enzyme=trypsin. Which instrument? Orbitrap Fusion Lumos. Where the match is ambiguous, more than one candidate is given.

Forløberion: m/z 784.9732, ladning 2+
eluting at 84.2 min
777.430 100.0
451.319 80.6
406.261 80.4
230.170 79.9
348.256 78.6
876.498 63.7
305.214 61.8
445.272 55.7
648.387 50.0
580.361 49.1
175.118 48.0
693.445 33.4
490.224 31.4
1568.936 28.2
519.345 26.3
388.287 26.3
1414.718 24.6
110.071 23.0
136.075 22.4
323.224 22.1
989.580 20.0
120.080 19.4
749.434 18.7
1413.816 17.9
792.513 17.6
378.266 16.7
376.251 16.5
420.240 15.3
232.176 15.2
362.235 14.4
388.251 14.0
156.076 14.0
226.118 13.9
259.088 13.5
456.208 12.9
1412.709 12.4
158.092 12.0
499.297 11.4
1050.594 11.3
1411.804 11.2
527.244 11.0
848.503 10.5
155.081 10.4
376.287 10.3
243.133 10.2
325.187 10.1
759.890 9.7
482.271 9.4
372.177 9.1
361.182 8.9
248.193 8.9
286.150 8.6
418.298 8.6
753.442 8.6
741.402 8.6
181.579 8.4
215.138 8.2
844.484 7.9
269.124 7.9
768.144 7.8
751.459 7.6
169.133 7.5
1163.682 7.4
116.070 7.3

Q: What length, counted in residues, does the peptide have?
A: Length: 8 residues.

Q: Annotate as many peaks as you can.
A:
451.319: y1 +K(tmtpro)
580.361: y2 +E
693.445: y3 +I
792.513: y4 +V
1050.594: y6 +EE
1163.682: y7 +I
406.261: b1 +(tmtpro)-T
519.345: b2 +I
648.387: b3 +E
777.430: b4 +E
876.498: b5 +V
989.580: b6 +I
388.251: y4-NH3++
378.266: a1
749.434: a4
848.503: a5
1568.936: p
372.177: internal-IEE
305.214: intact tag

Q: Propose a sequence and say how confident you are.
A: (tmtpro)-TIEEVIEK(tmtpro) (confidence 95%)

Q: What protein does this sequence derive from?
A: Presequence protease, mitochondrial (Pitrm1, Q8K411), residues 411 to 418 (other genes whose proteins hold it: 1).

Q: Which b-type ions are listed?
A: b1, b2, b3, b4, b5 and b6.

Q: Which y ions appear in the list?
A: y1, y2, y3, y4, y6 and y7.

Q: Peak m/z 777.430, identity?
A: At m/z 777.430 the ion is b4, which denotes the first 4 residues (TIEE), charge 1+.